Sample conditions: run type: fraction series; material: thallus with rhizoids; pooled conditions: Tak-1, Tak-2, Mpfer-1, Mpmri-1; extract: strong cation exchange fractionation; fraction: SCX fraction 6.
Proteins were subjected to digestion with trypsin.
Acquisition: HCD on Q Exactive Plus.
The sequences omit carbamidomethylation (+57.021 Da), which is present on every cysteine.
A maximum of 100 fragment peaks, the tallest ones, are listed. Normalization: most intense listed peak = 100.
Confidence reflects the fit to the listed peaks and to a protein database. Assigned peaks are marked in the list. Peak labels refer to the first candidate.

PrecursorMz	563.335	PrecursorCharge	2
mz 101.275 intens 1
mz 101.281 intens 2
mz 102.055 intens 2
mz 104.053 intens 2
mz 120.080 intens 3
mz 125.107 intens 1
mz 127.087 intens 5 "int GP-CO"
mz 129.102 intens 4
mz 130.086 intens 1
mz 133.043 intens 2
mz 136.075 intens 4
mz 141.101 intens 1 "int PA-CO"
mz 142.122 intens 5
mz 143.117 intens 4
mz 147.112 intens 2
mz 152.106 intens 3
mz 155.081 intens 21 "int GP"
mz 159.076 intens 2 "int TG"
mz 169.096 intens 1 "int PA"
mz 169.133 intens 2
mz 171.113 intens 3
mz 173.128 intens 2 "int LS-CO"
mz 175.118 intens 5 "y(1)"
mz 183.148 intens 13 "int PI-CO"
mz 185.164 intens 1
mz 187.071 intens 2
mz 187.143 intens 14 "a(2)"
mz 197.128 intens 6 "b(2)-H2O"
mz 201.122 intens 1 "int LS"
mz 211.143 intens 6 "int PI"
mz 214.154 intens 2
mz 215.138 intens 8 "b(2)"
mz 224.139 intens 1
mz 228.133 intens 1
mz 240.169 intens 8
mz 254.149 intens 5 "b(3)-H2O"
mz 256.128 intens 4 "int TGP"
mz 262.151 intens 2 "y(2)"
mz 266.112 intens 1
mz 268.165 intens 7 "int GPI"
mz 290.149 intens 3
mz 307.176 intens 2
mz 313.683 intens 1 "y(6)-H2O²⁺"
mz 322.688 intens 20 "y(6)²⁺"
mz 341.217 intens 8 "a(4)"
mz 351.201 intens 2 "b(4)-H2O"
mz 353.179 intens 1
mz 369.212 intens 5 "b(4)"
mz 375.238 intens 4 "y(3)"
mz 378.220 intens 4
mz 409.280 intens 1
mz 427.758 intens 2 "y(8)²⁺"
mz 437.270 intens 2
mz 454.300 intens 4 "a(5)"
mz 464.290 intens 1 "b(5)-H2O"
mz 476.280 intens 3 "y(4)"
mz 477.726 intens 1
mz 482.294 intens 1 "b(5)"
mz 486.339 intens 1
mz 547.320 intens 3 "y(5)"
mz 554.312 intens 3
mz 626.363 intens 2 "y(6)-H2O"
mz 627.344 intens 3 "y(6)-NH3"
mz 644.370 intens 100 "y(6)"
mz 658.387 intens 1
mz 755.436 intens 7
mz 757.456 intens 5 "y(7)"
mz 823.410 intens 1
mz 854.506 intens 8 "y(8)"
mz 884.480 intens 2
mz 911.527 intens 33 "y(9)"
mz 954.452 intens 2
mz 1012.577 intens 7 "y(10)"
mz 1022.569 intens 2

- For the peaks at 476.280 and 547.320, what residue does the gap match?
  Delta = 71.040; match: alanine (A) (residue mass 71.037).

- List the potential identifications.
  LTGPIPATLSR
Confidence in the match: confident
Another precursor seems to contribute: QLEPGDVLVR (2+), giving y(4) 486.339, y(6) 658.387, y(7) 755.436, y(8) 884.480